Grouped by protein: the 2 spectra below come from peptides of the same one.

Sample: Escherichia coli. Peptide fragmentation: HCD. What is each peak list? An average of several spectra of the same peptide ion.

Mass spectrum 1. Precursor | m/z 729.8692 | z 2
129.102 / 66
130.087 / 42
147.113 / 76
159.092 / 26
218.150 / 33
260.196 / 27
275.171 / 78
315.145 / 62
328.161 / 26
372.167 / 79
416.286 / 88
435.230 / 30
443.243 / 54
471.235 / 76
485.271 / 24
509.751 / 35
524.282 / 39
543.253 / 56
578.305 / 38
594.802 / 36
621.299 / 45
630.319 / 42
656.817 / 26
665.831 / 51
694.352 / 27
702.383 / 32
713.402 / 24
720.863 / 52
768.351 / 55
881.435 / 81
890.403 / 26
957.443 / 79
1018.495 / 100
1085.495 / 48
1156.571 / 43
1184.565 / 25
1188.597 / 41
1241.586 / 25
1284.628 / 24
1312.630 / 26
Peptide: AGAAGLHIEDQVGAK plus a sodium ion in place of a proton (+21.982 Da), site not determined - almost certain
Fragment matches: 1018.495 is y9; 881.435 is y8; 957.443 is b10; 275.171 is y3; 147.113 is y1; 129.102 is y1-H2O; 543.253 is b11 2+; 768.351 is y7; 720.863 is p-H2O 2+; 1085.495 is b11; 621.299 is b13 2+; 1156.571 is a12; 630.319 is y12 2+; 130.087 is y1-NH3; 1188.597 is y11; 578.305 is b7; 594.802 is y11 2+; 509.751 is y9 2+; 218.150 is y2; 694.352 is y14 2+; 328.161 is b5; 1312.630 is b14; 656.817 is b14 2+; 1241.586 is b13; 1184.565 is b12; 485.271 is y5-NH3; 1284.628 is a14

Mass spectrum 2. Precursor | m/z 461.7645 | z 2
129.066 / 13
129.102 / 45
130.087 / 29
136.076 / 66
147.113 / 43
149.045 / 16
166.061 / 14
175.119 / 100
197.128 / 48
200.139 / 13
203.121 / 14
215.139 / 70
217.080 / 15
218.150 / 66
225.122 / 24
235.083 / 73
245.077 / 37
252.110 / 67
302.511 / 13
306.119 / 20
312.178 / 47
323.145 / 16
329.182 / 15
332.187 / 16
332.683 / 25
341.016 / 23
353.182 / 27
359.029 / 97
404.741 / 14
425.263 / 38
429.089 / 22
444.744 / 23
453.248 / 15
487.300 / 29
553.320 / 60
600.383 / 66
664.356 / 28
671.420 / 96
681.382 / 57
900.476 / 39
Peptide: NHALLAQR - almost certain
Fragment matches: 175.119 is y1; 671.420 is y6; 235.083 is b2-NH3; 252.110 is b2; 600.383 is y5; 487.300 is y4; 306.119 is b3-NH3; 323.145 is b3; 453.248 is p-NH3 2+; 404.741 is y7 2+

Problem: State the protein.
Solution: 2-methylisocitrate lyase (prpB, P77541).

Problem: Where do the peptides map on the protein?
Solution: NHALLAQR (29-36), AGAAGLHIEDQVGAK (107-121).

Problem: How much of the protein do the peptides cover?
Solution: Coverage by residue: 23 of 296 (8%).